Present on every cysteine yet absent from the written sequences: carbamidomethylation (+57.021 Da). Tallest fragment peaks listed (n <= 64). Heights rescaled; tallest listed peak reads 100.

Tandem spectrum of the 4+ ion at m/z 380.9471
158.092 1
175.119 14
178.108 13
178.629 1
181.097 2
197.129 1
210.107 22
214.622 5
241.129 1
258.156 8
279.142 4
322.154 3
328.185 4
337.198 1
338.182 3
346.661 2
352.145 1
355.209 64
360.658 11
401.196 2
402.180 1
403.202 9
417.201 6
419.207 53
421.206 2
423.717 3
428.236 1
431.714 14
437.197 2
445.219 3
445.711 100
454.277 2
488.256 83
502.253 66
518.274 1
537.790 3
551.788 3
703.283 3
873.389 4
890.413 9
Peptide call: RRDEM[Dioxidation]LGLVPM[Oxidation]R (fairly high, 85%)
Theoretical neutral mass: 1519.7599 Da | Error: -0.4 ppm | Bond coverage: 9 of 11 | Protein match: DNA repair protein RAD50 (RAD50, Q92878) | Species: Homo sapiens | Stretches of unproven order: R1-D3
Assignments:
| m/z | ion |
|---|---|
| 175.119 | y(1) |
| 322.154 | y(2) |
| 419.207 | y(3) |
| 210.107 | y(3)++ |
| 518.274 | y(4) |
| 428.236 | b(3) |
| 214.622 | b(3)++ |
| 279.142 | b(4)++ |
| 360.658 | b(5)++ |
| 417.201 | b(6)++ |
| 890.413 | b(7) |
| 445.711 | b(7)++ |
| 502.253 | b(8)++ |
| 551.788 | b(9)++ |
| 158.092 | y(1)-NH3 |
| 258.156 | y(2)-CH4SO |
| 355.209 | y(3)-CH4SO |
| 401.196 | y(3)-H2O |
| 402.180 | y(3)-NH3 |
| 178.108 | y(3)-CH4SO++ |
| 454.277 | y(4)-CH4SO |
| 703.283 | b(5)-NH3 |
| 352.145 | b(5)-NH3++ |
| 873.389 | b(7)-NH3 |
| 437.197 | b(7)-NH3++ |
| 197.129 | internal VP |

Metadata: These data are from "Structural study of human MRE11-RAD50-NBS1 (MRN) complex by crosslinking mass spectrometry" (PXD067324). The sample comes from Homo sapiens. Recorded for this sample: material: purified recombinant MRN complex with ATM and DNA; strain: Expi293F (expression host); treatment: BS3 crosslinking with 80 bp dsDNA, ATP and ATM; extract: in-gel trypsin digest. Digestion: trypsin. Mass spectrometer used: Orbitrap Exploris 480. Peaks come from MaxQuant's processed lists, in which most multiply charged fragments are given as 1+.